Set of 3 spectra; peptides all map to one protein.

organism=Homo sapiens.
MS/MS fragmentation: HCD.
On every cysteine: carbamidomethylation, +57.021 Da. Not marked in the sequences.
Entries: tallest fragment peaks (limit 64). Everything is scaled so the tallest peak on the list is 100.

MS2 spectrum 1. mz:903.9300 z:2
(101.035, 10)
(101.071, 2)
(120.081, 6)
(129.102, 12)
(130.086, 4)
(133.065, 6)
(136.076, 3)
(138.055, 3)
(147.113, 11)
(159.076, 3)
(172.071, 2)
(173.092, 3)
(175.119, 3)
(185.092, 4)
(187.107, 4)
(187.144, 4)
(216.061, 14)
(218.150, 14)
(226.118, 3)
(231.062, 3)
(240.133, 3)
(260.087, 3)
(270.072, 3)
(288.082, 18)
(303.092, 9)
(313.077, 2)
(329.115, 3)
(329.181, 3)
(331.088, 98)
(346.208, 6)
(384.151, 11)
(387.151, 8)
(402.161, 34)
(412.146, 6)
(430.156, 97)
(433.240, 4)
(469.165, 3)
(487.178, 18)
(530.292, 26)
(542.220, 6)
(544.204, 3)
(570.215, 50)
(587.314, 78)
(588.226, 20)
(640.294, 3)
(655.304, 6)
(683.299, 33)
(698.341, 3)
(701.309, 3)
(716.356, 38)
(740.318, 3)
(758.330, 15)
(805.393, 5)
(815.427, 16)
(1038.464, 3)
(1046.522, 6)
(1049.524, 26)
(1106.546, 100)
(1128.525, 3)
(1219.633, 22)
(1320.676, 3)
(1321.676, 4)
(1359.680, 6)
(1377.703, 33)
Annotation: 147.11: y1 +K; 218.15: y2 +A; 346.21: y3 +Q; 433.24: y4 +S; 530.29: y5 +P; 587.31: y6 +G; 716.36: y7 +E; 815.43: y8 +V; 1049.52: y10 +FS; 1106.55: y11 +G; 1219.63: y12 +L; 1320.68: y13 +T; 1377.70: y14 +G; 101.04: b1 +[+43.0058]-G; 216.06: b2 +D; 331.09: b3 +D; 430.16: b4 +V; 487.18: b5 +G; 588.23: b6 +T; 701.31: b7 +L; 758.33: b8 +G; 129.10: y1-H2O; 130.09: y1-NH3; 329.18: y3-NH3; 698.34: y7-H2O; 1359.68: y14-H2O; 313.08: b3-H2O; 412.15: b4-H2O; 469.17: b5-H2O; 570.22: b6-H2O; 683.30: b7-H2O; 740.32: b8-H2O; 303.09: a3; 402.16: a4; 159.08: GT internal; 185.09: PS internal; 187.11: SV internal; 231.06: DD internal; 387.15: DDVG internal; 101.07: imm. Q; 120.08: imm. F; 1321.68: y13 iso1
Possible sequences:
  [+43.0058]-GDDVGTLGFSVEGPSQAK 99%

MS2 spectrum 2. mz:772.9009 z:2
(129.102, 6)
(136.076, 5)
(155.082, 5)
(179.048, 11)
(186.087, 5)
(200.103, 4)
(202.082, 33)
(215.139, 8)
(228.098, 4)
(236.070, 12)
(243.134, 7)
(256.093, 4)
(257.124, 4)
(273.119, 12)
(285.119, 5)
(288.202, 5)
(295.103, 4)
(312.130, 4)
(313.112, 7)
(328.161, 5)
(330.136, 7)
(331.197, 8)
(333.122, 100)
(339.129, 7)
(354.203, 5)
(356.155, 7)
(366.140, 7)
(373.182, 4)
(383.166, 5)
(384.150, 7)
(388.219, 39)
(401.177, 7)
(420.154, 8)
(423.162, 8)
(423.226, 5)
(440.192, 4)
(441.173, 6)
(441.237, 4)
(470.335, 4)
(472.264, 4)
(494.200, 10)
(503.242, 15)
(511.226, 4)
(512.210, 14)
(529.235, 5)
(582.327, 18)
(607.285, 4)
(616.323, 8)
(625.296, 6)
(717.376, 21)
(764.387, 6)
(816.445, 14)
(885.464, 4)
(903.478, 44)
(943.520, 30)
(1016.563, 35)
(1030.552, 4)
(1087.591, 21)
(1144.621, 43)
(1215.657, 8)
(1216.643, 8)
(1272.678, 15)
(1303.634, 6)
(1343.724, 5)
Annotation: 331.20: y3 +PSK; 388.22: y4 +G; 503.24: y5 +D; 717.38: y7 +TI; 816.45: y8 +V; 903.48: y9 +S; 1016.56: y10 +L; 1087.59: y11 +A; 1144.62: y12 +G; 1215.66: y13 +A; 1272.68: y14 +G; 1343.72: y15 +A; 202.08: b2 +SN; 273.12: b3 +A; 330.14: b4 +G; 401.18: b5 +A; 529.24: b7 +GA; 129.10: y1-H2O; 885.46: y9-H2O; 256.09: b3-NH3; 312.13: b4-H2O; 313.11: b4-NH3; 383.17: b5-H2O; 384.15: b5-NH3; 440.19: b6-H2O; 441.17: b6-NH3; 511.23: b7-H2O; 512.21: b7-NH3; 625.30: b8-NH3; 373.18: a5; 764.39: precursor-NH3^2+; 155.08: GP internal; 186.09: NA internal; 200.10: AGA internal; 215.14: TI internal; 257.12: AGAG internal
Possible sequences:
  SNAGAGALSVTIDGPSK 99%

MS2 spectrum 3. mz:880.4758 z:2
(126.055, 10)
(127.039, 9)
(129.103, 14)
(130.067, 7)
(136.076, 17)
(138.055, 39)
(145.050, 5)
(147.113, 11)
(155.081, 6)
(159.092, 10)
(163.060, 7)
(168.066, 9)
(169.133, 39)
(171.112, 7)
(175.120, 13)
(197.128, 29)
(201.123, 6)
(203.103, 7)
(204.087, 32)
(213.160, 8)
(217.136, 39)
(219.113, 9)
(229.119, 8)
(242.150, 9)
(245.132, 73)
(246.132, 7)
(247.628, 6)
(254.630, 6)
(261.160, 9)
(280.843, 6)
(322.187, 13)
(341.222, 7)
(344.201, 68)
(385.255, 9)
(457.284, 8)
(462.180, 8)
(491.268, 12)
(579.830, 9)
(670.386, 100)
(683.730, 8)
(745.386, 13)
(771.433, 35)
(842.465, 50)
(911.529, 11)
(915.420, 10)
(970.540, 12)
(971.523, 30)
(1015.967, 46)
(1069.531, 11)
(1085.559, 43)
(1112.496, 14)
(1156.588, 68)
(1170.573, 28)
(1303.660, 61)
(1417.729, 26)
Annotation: 175.12: y1 +R; 385.26: y3 +PI; 670.39: y6 +PTS; 771.43: y7 +T; 842.47: y8 +A; 970.54: y9 +Q; 1085.56: y10 +D; 1156.59: y11 +A; 1303.66: y12 +F; 245.13: b2 +IM; 344.20: b3 +V; 457.28: b4 +L; 1170.57: b11-NH3; 217.14: a2; 213.16: VL internal; 219.11: FA internal; 261.16: LF internal; 491.27: MVLF internal
Possible sequences:
  IMVLFADQATPTSPIR 99%

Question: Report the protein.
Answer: Filamin-A (FLNA, P21333).